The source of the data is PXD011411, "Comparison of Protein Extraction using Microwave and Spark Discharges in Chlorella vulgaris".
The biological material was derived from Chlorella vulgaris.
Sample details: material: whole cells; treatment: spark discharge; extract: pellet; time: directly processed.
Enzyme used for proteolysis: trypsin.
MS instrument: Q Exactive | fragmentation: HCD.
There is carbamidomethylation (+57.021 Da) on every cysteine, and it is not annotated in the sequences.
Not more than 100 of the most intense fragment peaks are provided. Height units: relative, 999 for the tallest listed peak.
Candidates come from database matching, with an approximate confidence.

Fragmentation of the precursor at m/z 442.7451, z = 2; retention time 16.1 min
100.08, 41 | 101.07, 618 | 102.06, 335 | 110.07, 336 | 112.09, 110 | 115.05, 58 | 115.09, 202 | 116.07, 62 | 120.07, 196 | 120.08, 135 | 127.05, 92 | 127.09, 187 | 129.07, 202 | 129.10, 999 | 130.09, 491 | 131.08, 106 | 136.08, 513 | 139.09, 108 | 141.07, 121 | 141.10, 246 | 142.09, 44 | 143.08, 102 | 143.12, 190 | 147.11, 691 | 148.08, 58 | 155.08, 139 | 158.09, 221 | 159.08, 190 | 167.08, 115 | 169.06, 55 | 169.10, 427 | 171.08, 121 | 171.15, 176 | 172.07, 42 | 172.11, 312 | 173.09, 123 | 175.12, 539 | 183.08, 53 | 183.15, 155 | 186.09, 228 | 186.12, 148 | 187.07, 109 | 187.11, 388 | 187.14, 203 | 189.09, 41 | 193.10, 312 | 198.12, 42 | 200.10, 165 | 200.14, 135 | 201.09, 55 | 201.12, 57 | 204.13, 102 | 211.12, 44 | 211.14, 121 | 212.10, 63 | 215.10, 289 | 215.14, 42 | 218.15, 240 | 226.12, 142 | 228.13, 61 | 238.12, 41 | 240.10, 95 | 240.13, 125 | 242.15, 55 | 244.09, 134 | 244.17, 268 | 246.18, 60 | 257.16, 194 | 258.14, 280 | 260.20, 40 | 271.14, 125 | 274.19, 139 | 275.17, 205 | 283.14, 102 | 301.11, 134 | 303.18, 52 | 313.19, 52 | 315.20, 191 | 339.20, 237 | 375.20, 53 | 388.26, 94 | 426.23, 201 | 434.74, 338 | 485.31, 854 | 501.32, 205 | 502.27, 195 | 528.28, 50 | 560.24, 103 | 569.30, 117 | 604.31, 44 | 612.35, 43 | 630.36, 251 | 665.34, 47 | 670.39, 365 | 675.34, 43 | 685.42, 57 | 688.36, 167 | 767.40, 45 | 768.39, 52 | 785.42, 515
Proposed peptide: VDGQPLQK 0.99
Elemental formula: C38H65N11O13
Mass error: -0.8 ppm
Share of listed intensity explained: 36%
Cleavages seen: 6 of 7
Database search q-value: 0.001
Protein: FHA domain-containing protein (D9Q98_008326, A0A9D4YTA8)
Location: 89-96
Taxon: Chlorella vulgaris
Neutral mass: 883.476 Da
Residues whose order the peaks leave open: G3-Q4
Matched peaks:
101.07 → immonium Q
129.10 → y1-H2O
130.09 → y1-NH3
147.11 → y1
187.11 → a2
215.10 → b2
257.16 → y2-H2O
258.14 → y2-NH3
275.17 → y2
283.14 → internal-GQP
301.11 → internal-DGQ
339.20 → internal-QPL
388.26 → y3
485.31 → y4
670.39 → y6
767.40 → y7-H2O
768.39 → y7-NH3
785.42 → y7